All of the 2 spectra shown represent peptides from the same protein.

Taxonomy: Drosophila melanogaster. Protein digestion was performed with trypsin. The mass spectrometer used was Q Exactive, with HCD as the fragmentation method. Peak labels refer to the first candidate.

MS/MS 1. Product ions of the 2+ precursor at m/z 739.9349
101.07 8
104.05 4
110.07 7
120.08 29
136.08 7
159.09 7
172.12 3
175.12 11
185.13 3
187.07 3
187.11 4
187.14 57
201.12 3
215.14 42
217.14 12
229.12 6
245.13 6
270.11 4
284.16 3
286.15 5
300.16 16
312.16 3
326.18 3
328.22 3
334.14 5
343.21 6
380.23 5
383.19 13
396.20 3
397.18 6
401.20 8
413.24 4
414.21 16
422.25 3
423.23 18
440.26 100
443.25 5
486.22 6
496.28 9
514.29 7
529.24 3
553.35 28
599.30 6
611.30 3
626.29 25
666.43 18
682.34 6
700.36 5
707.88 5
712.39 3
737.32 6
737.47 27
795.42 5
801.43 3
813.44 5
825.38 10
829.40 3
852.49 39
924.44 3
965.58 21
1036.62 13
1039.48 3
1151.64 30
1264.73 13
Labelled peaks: 440.26: y4 | 187.14: a2 | 215.14: b2 | 852.49: y8 | 1151.64: y11 | 553.35: y5 | 737.47: y7 | 965.58: y9 | 423.23: y4-NH3 | 666.43: y6 | 300.16: IDA internal | 1036.62: y10 | 1264.73: y12 | 175.12: y1 | 496.28: b5-H2O | 514.29: b5 | 343.21: y3 | 813.44: b8 | 443.25: b4 | 795.42: b8-H2O | 413.24: LIDA internal | 422.25: y4-H2O | 187.07: DA internal | 328.22: b3 | 185.13: AL internal | 326.18: y3-NH3
Likeliest peptide: TLIDALDAILPPAR 99%

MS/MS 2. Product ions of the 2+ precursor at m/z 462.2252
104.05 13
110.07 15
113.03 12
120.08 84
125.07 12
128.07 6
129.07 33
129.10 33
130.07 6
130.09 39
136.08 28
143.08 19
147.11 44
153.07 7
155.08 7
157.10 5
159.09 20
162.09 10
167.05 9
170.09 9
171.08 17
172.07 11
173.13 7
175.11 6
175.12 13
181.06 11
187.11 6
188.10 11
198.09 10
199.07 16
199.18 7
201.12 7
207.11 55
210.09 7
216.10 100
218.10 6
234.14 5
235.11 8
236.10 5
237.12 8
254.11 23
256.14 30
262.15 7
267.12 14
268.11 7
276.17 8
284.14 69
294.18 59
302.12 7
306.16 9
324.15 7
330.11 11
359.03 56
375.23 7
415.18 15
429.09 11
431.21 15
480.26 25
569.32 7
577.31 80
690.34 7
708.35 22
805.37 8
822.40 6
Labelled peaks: 216.10: b2 | 120.08: imm. F | 577.31: y4 | 284.14: PW internal | 294.18: y2 | 147.11: y1 | 130.09: y1-NH3 | 129.10: y1-H2O | 256.14: PW-CO internal | 480.26: y3 | 708.35: y5 | 159.09: imm. W | 199.07: b2-NH3 | 431.21: PWF internal | 415.18: MPW internal | 104.05: imm. M | 330.11: b3-NH3 | 188.10: a2 | 198.09: b2-H2O | 276.17: y2-H2O | 805.37: y6-NH3 | 822.40: y6
Likeliest peptide: TNMPWFK 99%

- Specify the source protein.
  Elongation factor 1-alpha 1 (eEF1alpha1, P08736).

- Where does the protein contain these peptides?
  TNMPWFK (206-212), TLIDALDAILPPAR (227-240).

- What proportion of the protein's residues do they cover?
  21 of 463 residues covered (5%).